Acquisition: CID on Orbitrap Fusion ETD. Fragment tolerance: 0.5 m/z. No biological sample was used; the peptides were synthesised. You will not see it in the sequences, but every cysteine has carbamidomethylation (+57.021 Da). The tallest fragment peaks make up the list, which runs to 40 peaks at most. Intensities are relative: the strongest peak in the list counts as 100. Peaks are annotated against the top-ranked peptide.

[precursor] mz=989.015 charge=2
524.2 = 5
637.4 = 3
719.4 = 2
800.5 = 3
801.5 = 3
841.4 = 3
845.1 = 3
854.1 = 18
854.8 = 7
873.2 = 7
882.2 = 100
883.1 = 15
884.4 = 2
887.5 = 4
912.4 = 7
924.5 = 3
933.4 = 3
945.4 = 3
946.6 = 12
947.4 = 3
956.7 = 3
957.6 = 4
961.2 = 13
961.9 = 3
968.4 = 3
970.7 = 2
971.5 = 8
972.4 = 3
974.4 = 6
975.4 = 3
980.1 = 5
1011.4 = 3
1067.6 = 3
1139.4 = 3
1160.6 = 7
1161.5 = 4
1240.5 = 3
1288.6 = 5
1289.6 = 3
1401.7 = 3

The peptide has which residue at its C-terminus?
Arginine [R].

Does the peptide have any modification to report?
No modification to report.

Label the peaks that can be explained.
- 524.2: y4
- 637.4: y5
- 887.5: y7
- 974.4: y8
- 1288.6: y10
- 1401.7: y11
- 882.2: y14(2+)
- 980.1: parent-18(2+)
- 975.4: y8 isotope
- 1289.6: y10 isotope

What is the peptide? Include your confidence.
TIPTYLQWSSYLSYVR (0.99)